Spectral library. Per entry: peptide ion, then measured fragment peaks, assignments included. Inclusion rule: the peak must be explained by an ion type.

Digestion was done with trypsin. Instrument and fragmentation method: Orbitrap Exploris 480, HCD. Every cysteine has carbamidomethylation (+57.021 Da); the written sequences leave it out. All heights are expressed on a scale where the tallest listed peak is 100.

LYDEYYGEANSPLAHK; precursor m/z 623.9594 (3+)
1186.595 = 10 y11;
1023.521 = 18 y10;
837.457 = 11 y8;
766.420 = 7 y7;
652.376 = 7 y6;
593.799 = 4 y11(2+);
565.345 = 13 y5;
408.140 = 15 internal-YDE;
355.209 = 4 y3;
284.172 = 7 y2;
277.155 = 4 b2;
249.160 = 23 a2;
147.113 = 100 y1;
136.076 = 61 Imm-Y;
130.086 = 51 y1-17;
129.102 = 63 y1-18;
110.071 = 6 Imm-H
Match probability: 0.99

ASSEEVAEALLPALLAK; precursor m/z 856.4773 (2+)
1208.762 = 17 y12;
1109.693 = 57 y11;
1038.656 = 32 y10;
909.613 = 30 y9;
874.377 = 7 b9;
838.576 = 26 y8;
803.340 = 6 b8;
725.492 = 33 y7;
612.408 = 100 y6;
603.262 = 10 b6;
585.252 = 8 b6-18;
504.193 = 18 b5;
486.184 = 13 b5-18;
466.303 = 17 internal-PALLA;
444.318 = 9 y4;
433.157 = 9 internal-SSEE;
429.198 = 6 internal-EEVA;
395.266 = 17 internal-ALLP;
385.208 = 7 internal-AEAL;
375.151 = 7 b4;
357.141 = 11 b4-18;
346.125 = 21 internal-SEE;
331.234 = 12 y3;
328.114 = 8 internal-SEE-18;
300.156 = 7 internal-EVA;
282.182 = 18 internal-LPA;
272.125 = 7 internal-AEA;
259.093 = 10 internal-EE;
229.118 = 6 internal-EV;
228.098 = 10 b3-18;
218.150 = 9 y2;
217.082 = 14 internal-SE;
211.144 = 12 internal-LP;
201.087 = 7 internal-AE;
199.071 = 8 internal-SE-18;
183.149 = 15 internal-LP-28;
171.113 = 6 internal-VA;
169.097 = 7 internal-PA;
147.113 = 14 y1;
130.086 = 8 y1-17;
129.102 = 14 y1-18
Match probability: 0.99